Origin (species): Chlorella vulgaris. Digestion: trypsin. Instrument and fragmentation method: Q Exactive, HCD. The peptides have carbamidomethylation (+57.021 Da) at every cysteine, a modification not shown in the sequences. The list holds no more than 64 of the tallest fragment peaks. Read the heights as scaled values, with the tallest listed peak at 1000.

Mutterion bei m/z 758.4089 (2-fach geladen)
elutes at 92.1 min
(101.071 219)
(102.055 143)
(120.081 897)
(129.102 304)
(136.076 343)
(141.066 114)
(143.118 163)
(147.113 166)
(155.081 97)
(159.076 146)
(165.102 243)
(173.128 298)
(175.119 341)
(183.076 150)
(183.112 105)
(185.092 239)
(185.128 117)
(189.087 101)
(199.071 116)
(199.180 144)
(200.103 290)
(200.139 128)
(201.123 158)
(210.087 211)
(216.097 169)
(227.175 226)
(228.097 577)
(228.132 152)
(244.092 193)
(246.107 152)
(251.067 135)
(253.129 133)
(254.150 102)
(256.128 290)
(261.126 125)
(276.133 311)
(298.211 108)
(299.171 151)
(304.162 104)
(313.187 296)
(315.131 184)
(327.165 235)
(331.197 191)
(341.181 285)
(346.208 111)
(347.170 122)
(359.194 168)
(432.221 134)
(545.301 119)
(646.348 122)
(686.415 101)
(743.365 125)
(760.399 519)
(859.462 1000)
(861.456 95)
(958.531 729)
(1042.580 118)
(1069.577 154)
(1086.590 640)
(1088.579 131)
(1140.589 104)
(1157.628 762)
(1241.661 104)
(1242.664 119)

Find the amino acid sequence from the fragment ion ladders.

Converting the precursor at m/z 758.4089 (2+) to neutral mass gives 1514.803 Da.

From the C-terminus, the y series, with water plus one proton (19.018) as its origin:
y1 175.119: +156.101 = R
y2 304.162: +129.043 = E
y3 432.221: +128.059 = Q
y4 545.301: +113.080 = L/I
y5 646.348: +101.047 = T
y6 760.399: +114.051 = N
y7 859.462: +99.063 = V
y8 958.531: +99.069 = V
y9 1086.590: +128.059 = Q
y10 1157.628: +71.038 = A
From the final y ion to the full peptide (MH+): 358.18 = a stretch of undetermined residues

Here is the b series, read from the N-terminus and starting from a proton (1.007):
b2 159.076: +158.069 = a mass that would fit A + S, or G + T
b3 246.107: +87.031 = S
b4 359.194: +113.087 = L/I

Putting the steps together: [158.069]SLAQVVNTLQER. This is not a full sequence. L = Leu or Ile.

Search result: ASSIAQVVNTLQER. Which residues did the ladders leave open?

AS accounts for the 158.069 gap (calc. 158.069).
The peptide's calculated mass is 1514.805 Da.

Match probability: 99%
Ions assigned: 101.071 = Imm-Q; 102.055 = Imm-E; 141.066 = b2-H2O; 159.076 = b2; 173.128 = internal SI-CO; 175.119 = y1; 183.112 = internal SI-H2O; 185.128 = internal IA; 200.103 = internal AQ; 200.139 = internal QV-CO; 201.123 = internal SI; 216.097 = internal NT; 228.097 = b3-H2O; 228.132 = internal QV; 246.107 = b3; 299.171 = internal AQV; 304.162 = y2; 313.187 = internal IAQ; 331.197 = a4; 341.181 = b4-H2O; 359.194 = b4; 432.221 = y3; 545.301 = y4; 646.348 = y5; 743.365 = y6-NH3; 760.399 = y6; 859.462 = y7; 958.531 = y8; 1086.590 = y9; 1157.628 = y10